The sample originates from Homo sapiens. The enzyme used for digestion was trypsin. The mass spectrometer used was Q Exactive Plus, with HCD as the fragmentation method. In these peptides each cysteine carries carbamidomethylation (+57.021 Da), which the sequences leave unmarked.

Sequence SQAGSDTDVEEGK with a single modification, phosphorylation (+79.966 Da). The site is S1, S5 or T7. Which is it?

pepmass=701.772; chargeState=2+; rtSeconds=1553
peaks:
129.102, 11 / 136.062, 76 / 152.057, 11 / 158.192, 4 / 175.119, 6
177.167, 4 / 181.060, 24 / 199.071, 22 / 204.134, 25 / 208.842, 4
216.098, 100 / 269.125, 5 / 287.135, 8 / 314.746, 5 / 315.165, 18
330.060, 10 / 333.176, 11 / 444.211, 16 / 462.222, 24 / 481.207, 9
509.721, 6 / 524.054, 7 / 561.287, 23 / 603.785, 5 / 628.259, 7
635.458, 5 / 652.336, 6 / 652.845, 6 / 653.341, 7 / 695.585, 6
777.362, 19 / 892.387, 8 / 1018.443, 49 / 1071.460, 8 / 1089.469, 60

The modified site is S5, giving SQAGS[Phospho]DTDVEEGK. Judged by y7 at 777.362 and y8 at 892.387, the fit is to S5 and not to T7. Ion evidence (b2 at 216.098 and b3 at 287.135) fits S5, not S1.

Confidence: 0.99
Marked peaks: 129.102 (y1-H2O), 199.071 (b2-NH3), 204.134 (y2), 216.098 (b2), 269.125 (b3-H2O), 287.135 (b3), 315.165 (y3-H2O), 333.176 (y3), 444.211 (y4-H2O), 462.222 (y4), 481.207 (y9-H3PO4++), 509.721 (y10-H3PO4++), 561.287 (y5), 777.362 (y7), 892.387 (y8), 1089.469 (y11-H3PO4)